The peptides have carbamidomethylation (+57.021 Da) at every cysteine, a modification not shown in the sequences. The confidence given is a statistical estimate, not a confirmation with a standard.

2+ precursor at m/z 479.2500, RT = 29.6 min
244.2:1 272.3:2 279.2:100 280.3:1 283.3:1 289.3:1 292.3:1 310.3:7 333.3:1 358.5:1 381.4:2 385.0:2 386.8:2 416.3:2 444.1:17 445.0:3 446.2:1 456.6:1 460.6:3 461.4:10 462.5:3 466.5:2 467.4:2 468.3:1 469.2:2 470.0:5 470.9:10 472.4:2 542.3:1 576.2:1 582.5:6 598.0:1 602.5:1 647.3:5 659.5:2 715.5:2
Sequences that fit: no reliable match
Neutral mass: 956.485 Da

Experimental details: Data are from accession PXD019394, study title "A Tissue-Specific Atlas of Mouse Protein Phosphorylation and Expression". The sample comes from Mus musculus. The sample: run type: fraction series; material: brain; extract: whole proteome, in-gel tryptic digest; fraction: 1. Protein digestion was performed with trypsin. Setup: LTQ Orbitrap, CID. Fragment m/z values are accurate only to about 0.5.